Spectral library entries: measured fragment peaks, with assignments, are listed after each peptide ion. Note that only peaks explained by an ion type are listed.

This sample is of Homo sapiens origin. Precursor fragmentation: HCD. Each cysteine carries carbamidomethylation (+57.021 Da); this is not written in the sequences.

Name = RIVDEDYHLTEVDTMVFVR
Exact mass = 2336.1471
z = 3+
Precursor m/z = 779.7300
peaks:
> MZ=110.072; RelativeIntensity=69; id=Imm-H
> MZ=120.081; RelativeIntensity=15; id=Imm-F
> MZ=136.076; RelativeIntensity=13; id=Imm-Y
> MZ=175.120; RelativeIntensity=14; id=y(1)
> MZ=251.151; RelativeIntensity=6; id=int HL
> MZ=301.131; RelativeIntensity=16; id=int YH
> MZ=414.215; RelativeIntensity=8; id=int YHL
> MZ=421.257; RelativeIntensity=8; id=y(3)
> MZ=484.290; RelativeIntensity=22; id=b(4)
> MZ=514.746; RelativeIntensity=100; id=b(8)++
> MZ=520.326; RelativeIntensity=7; id=y(4)
> MZ=571.288; RelativeIntensity=29; id=b(9)++
> MZ=612.806; RelativeIntensity=16; id=b(10)-H2O++
> MZ=621.813; RelativeIntensity=20; id=b(10)++
> MZ=651.367; RelativeIntensity=7; id=y(5)
> MZ=677.329; RelativeIntensity=17; id=b(11)-H2O++
> MZ=686.334; RelativeIntensity=25; id=b(11)++
> MZ=711.328; RelativeIntensity=4; id=b(6)-NH3
> MZ=723.877; RelativeIntensity=8; id=y(12)++
> MZ=724.380; RelativeIntensity=8; id=y(12)++ iso1
> MZ=728.360; RelativeIntensity=88; id=b(6)
> MZ=735.868; RelativeIntensity=8; id=b(12)++
> MZ=736.370; RelativeIntensity=8; id=b(12)++ iso1
> MZ=752.416; RelativeIntensity=28; id=y(6)
> MZ=773.723; RelativeIntensity=22; id=parent-H2O+++
> MZ=793.381; RelativeIntensity=12; id=b(13)++
> MZ=796.403; RelativeIntensity=4; id=y(13)-H2O++
> MZ=805.409; RelativeIntensity=14; id=y(13)++
> MZ=843.907; RelativeIntensity=5; id=b(14)++
> MZ=863.430; RelativeIntensity=6; id=a(7)
> MZ=867.444; RelativeIntensity=38; id=y(7)
> MZ=891.424; RelativeIntensity=90; id=b(7)
> MZ=966.511; RelativeIntensity=33; id=y(8)
> MZ=1028.487; RelativeIntensity=18; id=b(8)
> MZ=1095.555; RelativeIntensity=36; id=y(9)
> MZ=1178.597; RelativeIntensity=5; id=y(10)-H2O
> MZ=1196.604; RelativeIntensity=87; id=y(10)
> MZ=1309.689; RelativeIntensity=35; id=y(11)
$$$$
Confidence: 0.99

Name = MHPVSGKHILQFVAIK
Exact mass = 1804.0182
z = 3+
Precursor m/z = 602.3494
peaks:
> MZ=110.072; RelativeIntensity=29; id=Imm-H
> MZ=120.081; RelativeIntensity=7; id=Imm-F
> MZ=129.103; RelativeIntensity=19; id=y(1)-H2O
> MZ=130.087; RelativeIntensity=10; id=y(1)-NH3
> MZ=147.114; RelativeIntensity=12; id=y(1)
> MZ=169.134; RelativeIntensity=18; id=int PV-CO
> MZ=197.129; RelativeIntensity=7; id=int PV
> MZ=223.156; RelativeIntensity=2; id=int HI-CO
> MZ=241.113; RelativeIntensity=16; id=a(2)
> MZ=242.152; RelativeIntensity=2; id=int LQ
> MZ=251.152; RelativeIntensity=2; id=int HI
> MZ=260.198; RelativeIntensity=8; id=y(2)
> MZ=269.108; RelativeIntensity=100; id=b(2)
> MZ=273.158; RelativeIntensity=5; id=int SGK
> MZ=284.161; RelativeIntensity=5; id=int PVS
> MZ=318.182; RelativeIntensity=3; id=int FVA
> MZ=331.235; RelativeIntensity=9; id=y(3)
> MZ=341.184; RelativeIntensity=2; id=int PVSG
> MZ=430.304; RelativeIntensity=2; id=y(4)
> MZ=469.279; RelativeIntensity=9; id=int PVSGK
> MZ=534.834; RelativeIntensity=2; id=y(9)++
> MZ=542.295; RelativeIntensity=2; id=b(10)-NH3++
> MZ=577.376; RelativeIntensity=4; id=y(5)
> MZ=670.909; RelativeIntensity=6; id=y(12)++
> MZ=768.968; RelativeIntensity=15; id=y(14)++
> MZ=818.516; RelativeIntensity=11; id=y(7)
> MZ=931.606; RelativeIntensity=6; id=y(8)
> MZ=1068.666; RelativeIntensity=8; id=y(9)
> MZ=1340.817; RelativeIntensity=2; id=y(12)
$$$$
Confidence: 0.99